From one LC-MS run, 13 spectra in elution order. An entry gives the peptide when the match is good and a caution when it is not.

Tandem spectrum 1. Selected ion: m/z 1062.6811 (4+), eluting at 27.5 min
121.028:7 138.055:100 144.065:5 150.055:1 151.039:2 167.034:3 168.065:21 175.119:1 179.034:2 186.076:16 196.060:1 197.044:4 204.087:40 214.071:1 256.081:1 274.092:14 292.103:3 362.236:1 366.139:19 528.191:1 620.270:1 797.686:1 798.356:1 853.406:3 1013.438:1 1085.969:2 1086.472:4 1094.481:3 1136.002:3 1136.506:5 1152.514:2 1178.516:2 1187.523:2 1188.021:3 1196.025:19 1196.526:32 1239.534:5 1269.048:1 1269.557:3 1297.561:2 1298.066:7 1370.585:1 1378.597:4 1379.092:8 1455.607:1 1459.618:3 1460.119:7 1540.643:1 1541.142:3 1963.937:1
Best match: [TMTpro]-GPN[Glycan:HexNAc4Hex5Fuc1NeuAc1]C[Carbamidomethyl]SEPEC[Carbamidomethyl]PGNC[Carbamidomethyl]HLR
Confidence: 90%
Modified residues: a TMTpro tag on the N-terminus, an N-glycan of composition HexNAc4Hex5Fuc1NeuAc1 on N3, carbamidomethylation on C4, carbamidomethylation on C9 and carbamidomethylation on C13
Formula: C160[13C]7H268N32[15N]2O87S3
Calculated mass: 4246.6930 Da
Explained intensity: 88%
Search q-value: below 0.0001
Peak annotations: ox HexNAc fragment 138.055, ox HexNAc fragment 144.065, ox HexNAc-2H2O 168.065, y1 175.119, ox HexNAc-H2O 186.076, ox HexNAc 204.087, ox NeuAc-H2O 274.092, ox NeuAc 292.103, b1 362.236, ox HexHexNAc 366.139, ox Hex2HexNAc 528.191, y10++ 620.270, Y1+++ 797.686, y7 853.406, y8 1013.438, Y0++ 1094.481, Y1++ 1196.025, Y1++ M+1 1196.526, y10 1239.534, Y1+Fuc++ 1269.048, Y1+Fuc++ M+1 1269.557, Y2++ 1297.561, Y2++ M+1 1298.066, Y2+Fuc++ 1370.585, Y3++ 1378.597, Y3++ M+1 1379.092, y12 1455.607, Y4++ 1459.618, Y4++ M+1 1460.119, Y5++ 1540.643, Y5++ M+1 1541.142

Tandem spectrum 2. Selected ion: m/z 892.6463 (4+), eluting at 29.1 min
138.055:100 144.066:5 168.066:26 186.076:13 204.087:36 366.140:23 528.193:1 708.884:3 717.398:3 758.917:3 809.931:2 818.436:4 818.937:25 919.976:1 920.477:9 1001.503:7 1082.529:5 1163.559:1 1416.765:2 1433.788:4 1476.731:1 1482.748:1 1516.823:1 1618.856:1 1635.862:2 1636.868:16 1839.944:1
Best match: unknown

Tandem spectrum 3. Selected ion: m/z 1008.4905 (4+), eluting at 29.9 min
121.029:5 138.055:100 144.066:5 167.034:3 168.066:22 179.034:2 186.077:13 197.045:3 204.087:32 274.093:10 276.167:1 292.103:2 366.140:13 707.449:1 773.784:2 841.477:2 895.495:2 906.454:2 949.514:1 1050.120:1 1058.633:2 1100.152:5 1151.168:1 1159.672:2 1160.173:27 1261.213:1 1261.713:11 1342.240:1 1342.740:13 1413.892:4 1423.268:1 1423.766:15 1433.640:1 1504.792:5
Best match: [TMTpro]-K[TMTpro]K[TMTpro]EDALN[Glycan:HexNAc4Hex5NeuAc1]ETR selected as M+1
Confidence: 90%
Modified residues: a TMTpro tag on the N-terminus, a TMTpro tag on K1, a TMTpro tag on K2 and an N-glycan of composition HexNAc4Hex5NeuAc1 on N7
Formula: C146[13C]21H280N24[15N]6O81
Calculated mass: 4028.9240 Da
Explained intensity: 91%
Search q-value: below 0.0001
Peak annotations: ox HexNAc fragment 138.055, ox HexNAc fragment 144.066, ox HexNAc-2H2O 168.066, ox HexNAc-H2O 186.077, ox HexNAc 204.087, ox NeuAc-H2O 274.093, y2 276.167, ox NeuAc 292.103, ox HexHexNAc 366.140, b4++ 707.449, Y1+++ 773.784, Y2+++ 841.477, Y3+++ 895.495, Y4+++ 949.514, Y0++ 1058.633, Y1++ 1160.173, Y2++ 1261.713, Y3++ 1342.740, b4 1413.892, Y4++ 1423.766, Y5++ 1504.792

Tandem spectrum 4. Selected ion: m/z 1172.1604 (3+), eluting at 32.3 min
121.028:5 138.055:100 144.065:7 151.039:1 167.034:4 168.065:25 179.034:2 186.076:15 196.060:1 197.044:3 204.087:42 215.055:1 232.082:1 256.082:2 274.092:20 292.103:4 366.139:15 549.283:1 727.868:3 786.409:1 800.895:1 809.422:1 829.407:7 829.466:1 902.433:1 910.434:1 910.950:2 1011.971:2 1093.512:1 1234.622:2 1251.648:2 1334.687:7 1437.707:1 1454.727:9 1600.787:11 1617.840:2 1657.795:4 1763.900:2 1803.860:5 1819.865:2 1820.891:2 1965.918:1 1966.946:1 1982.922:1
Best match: not identified

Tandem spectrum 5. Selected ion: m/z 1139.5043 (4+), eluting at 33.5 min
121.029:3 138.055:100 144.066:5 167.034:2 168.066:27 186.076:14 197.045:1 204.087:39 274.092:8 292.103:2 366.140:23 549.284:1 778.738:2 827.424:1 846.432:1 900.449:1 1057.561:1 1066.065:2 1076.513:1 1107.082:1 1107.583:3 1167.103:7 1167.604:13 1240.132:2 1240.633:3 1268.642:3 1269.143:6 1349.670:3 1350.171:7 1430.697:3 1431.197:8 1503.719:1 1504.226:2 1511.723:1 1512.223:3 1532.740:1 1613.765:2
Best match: no reliable match

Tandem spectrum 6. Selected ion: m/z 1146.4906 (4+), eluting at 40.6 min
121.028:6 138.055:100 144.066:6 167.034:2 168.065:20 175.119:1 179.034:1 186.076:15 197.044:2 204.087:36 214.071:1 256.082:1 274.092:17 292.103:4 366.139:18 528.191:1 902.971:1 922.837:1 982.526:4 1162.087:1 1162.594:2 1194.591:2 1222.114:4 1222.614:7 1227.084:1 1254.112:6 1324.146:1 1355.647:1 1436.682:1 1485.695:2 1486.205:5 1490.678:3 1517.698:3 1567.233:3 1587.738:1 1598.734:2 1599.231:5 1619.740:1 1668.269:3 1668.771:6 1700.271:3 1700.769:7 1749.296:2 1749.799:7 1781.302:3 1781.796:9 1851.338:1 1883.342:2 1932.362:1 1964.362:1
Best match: unknown

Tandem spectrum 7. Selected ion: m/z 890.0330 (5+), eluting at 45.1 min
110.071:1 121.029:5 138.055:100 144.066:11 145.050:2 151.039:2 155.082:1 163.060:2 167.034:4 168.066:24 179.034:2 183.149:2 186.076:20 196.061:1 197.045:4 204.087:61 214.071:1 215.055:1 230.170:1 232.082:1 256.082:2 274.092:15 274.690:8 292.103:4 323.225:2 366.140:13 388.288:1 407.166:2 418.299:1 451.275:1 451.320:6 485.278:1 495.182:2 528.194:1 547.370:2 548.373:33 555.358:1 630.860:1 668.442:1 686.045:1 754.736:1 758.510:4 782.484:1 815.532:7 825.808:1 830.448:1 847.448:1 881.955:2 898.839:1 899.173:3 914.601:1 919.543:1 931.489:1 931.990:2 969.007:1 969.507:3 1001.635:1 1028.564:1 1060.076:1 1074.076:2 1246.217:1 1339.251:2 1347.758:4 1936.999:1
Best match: [TMTpro]-LHINHNN[Glycan:HexNAc5Hex4NeuAc1]LTESVGPLPK[TMTpro]
Confidence: 90%
Modified residues: a TMTpro tag on the N-terminus, an N-glycan of composition HexNAc5Hex4NeuAc1 on N7 and a TMTpro tag on K17
Formula: C174[13C]14H307N33[15N]4O84
Calculated mass: 4445.1240 Da
Explained intensity: 85%
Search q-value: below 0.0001
Peak annotations: immonium H 110.071, ox HexNAc fragment 138.055, ox HexNAc fragment 144.066, internal-GP 155.082, ox HexNAc-2H2O 168.066, ox HexNAc-H2O 186.076, ox HexNAc 204.087, ox NeuAc-H2O 274.092, y2++ 274.690, ox NeuAc 292.103, ox HexHexNAc 366.140, b1 418.299, b5-H2O++ 451.275, y1 451.320, ox Hex2HexNAc 528.194, y2 548.373, b2 555.358, b8++ 630.860, b3 668.442, y4 758.510, b4 782.484, y5 815.532, b12-NH3++ 830.448, Y1+++ 898.839, Y1+++ M+1 899.173, y6 914.601, b5 919.543, y7 1001.635, y16-H2O++ 1028.564, Y0++ 1246.217, Y1++ 1347.758

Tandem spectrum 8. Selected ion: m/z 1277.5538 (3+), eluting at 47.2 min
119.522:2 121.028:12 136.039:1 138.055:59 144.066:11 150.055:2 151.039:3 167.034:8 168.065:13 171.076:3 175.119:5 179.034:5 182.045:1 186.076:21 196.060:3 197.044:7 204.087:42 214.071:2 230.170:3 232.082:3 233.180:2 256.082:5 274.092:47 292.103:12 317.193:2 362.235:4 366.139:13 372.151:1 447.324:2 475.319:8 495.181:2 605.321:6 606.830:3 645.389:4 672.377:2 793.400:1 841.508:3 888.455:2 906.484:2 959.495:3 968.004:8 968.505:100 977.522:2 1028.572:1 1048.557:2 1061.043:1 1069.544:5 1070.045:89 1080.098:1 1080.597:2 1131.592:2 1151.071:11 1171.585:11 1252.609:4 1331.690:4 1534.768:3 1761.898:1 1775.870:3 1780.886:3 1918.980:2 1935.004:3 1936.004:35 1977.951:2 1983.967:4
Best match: [TMTpro]-GQDSTIAASEQQVAAR and O-linked sugar of composition HexNAc2Hex2NeuAc4 (+1894.646 Da), position not fixed by the fragments
Confidence: 90%
Peak annotations: ox HexNAc fragment 138.055, ox HexNAc fragment 144.066, ox HexNAc-2H2O 168.065, y1 175.119, ox HexNAc-H2O 186.076, ox HexNAc 204.087, ox NeuAc-H2O 274.092, ox NeuAc 292.103, y3 317.193, b1 362.235, ox HexHexNAc 366.139, b3 605.321, y6 672.377, b5 793.400, y8 888.455, b6 906.484, y9 959.495, Y0++ 968.505, b7 977.522, b8 1048.557, Y1++ 1070.045, y13 1331.690, b15 1761.898, Y0 1936.004

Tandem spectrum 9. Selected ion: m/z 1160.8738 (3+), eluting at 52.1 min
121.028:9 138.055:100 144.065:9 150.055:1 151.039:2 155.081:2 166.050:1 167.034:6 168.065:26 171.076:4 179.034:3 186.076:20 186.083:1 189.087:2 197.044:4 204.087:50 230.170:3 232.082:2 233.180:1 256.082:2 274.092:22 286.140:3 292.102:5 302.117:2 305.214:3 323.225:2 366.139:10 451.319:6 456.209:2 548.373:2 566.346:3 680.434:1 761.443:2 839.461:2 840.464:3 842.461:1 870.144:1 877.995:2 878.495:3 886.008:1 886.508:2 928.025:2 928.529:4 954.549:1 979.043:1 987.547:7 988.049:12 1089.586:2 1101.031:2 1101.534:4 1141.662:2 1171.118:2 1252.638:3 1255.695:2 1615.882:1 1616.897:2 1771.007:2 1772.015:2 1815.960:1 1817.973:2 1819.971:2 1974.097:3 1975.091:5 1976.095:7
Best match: not identified

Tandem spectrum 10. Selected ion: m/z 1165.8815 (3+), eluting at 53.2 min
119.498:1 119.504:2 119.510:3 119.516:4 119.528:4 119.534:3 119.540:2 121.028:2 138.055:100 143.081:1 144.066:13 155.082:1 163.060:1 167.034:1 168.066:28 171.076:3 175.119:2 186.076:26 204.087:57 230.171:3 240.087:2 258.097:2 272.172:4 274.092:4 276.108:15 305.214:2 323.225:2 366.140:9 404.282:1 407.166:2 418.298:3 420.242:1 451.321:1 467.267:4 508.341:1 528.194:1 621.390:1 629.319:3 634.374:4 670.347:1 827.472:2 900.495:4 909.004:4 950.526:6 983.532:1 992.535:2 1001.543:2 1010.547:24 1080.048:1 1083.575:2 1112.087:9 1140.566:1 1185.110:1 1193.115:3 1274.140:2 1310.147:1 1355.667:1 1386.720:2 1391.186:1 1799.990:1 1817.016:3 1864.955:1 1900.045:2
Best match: [TMTpro]-ITDIENGSLANIPR, glycosylated (about 1679 Da of glycan, composition uncertain)
Confidence: 90%
Peak annotations: ox HexNAc fragment 138.055, ox HexNAc fragment 144.066, ox HexNAc-2H2O 168.066, y1 175.119, ox HexNAc-H2O 186.076, ox HexNAc 204.087, y2 272.172, ox NeuAc-H2O 274.092, cleaved tag 305.214, ox HexHexNAc 366.140, b1 418.298, ox Hex2HexNAc 528.194, b3 634.374, y8 827.472, Y0++ 909.004, Y1++ 1010.547, Y1+Fuc++ 1083.575, Y2++ 1112.087, Y2+Fuc++ 1185.110, Y3++ 1193.115, Y4++ 1274.140, Y0 1817.016

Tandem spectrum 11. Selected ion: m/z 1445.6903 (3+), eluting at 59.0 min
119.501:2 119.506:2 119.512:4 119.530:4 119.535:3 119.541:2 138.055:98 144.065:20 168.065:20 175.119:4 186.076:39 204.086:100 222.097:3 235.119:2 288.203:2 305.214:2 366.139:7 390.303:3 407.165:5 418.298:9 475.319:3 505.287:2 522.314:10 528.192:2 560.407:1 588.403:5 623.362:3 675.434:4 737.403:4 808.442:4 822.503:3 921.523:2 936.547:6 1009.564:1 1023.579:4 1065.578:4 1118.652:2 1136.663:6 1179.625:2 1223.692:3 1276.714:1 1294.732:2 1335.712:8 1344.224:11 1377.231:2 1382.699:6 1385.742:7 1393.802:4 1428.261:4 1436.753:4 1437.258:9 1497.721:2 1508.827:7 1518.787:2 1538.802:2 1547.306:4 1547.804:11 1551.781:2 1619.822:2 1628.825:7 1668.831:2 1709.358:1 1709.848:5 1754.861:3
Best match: [TMTpro]-LGLSFNSISAVDN[Glycan:HexNAc5Hex3Fuc1]GSLANTPHLR
Confidence: 90%
Modified residues: a TMTpro tag on the N-terminus and an N-glycan of composition HexNAc5Hex3Fuc1 on N13
Formula: C175[13C]7H297N37[15N]2O81
Calculated mass: 4334.0496 Da
Explained intensity: 84%
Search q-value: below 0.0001
Peak annotations: ox HexNAc fragment 138.055, ox HexNAc fragment 144.065, ox HexNAc-2H2O 168.065, y1 175.119, ox HexNAc-H2O 186.076, ox HexNAc 204.086, internal-PH 235.119, y2 288.203, cleaved tag 305.214, ox HexHexNAc 366.139, a1 390.303, b1 418.298, b2 475.319, y4-NH3 505.287, y4 522.314, ox Hex2HexNAc 528.192, a3 560.407, b3 588.403, y5 623.362, b4 675.434, y6 737.403, y7 808.442, b5 822.503, y8 921.523, b6 936.547, b7 1023.579, y10 1065.578, b8-H2O 1118.652, b8 1136.663, y11 1179.625, b9 1223.692, b10-H2O 1276.714, b10 1294.732, Y0++ 1344.224, b11 1393.802, b12 1508.827, Y1+Fuc++ 1518.787, Y2++ 1547.306, Y2++ M+1 1547.804, y15 1551.781, Y4++ 1709.358, Y4++ M+1 1709.848

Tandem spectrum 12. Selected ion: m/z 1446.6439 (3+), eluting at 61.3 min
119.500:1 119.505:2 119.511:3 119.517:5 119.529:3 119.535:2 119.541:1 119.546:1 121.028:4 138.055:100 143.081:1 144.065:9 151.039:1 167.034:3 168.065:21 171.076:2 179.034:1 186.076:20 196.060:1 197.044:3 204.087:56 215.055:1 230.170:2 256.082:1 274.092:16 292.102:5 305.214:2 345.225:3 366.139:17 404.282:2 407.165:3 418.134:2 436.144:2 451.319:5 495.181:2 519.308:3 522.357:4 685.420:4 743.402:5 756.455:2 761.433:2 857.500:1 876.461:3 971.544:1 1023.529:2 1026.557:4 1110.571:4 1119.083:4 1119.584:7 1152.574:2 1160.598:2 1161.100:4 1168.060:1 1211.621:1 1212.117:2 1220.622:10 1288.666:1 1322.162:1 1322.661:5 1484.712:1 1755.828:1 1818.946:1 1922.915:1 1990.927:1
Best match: [TMTpro]-VDLEDFENNTAYAK[TMTpro], glycosylated (about 2101 Da of glycan, composition uncertain)
Confidence: 90%
Peak annotations: ox HexNAc fragment 138.055, ox HexNAc fragment 144.065, ox HexNAc-2H2O 168.065, ox HexNAc-H2O 186.076, ox HexNAc 204.087, ox NeuAc-H2O 274.092, ox NeuAc 292.102, cleaved tag 305.214, ox HexHexNAc 366.139, b1 404.282, y1 451.319, b2 519.308, y2 522.357, y3 685.420, y4 756.455, b4 761.433, y5 857.500, b5 876.461, y6 971.544, b6 1023.529, Y0++ 1119.083, Y0++ M+1 1119.584, b7 1152.574, Y1++ 1220.622, Y2++ 1322.162

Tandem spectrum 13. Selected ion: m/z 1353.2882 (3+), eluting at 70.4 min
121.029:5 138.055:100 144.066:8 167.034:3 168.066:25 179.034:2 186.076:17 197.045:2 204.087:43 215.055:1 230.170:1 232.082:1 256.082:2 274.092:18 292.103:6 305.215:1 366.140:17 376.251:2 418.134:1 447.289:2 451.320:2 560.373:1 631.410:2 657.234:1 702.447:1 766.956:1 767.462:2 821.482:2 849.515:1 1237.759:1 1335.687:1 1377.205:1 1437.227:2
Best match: not identified

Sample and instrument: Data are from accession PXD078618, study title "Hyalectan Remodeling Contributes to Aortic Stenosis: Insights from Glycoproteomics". Organism(s): Homo sapiens. Guanidine HCl extracts of valve leaflets; reduction, alkylation, trypsin/LysC digestion, C18 cleanup, TMTpro 16plex labelling, HILIC-Z glycopeptide enrichment into 16 fractions; nanoLC C18 on Orbitrap Ascend with HCD-alt-EThcD. Sample details: material: aortic valve leaflet; extract: guanidine HCl extract, glycopeptide enriched (HILIC-Z); multiplexed groups: control valve, noncalcified and calcified regions of diseased valve, pooled reference. Proteins were digested with trypsin. The spectra come from Orbitrap Ascend, and fragmentation was by HCD.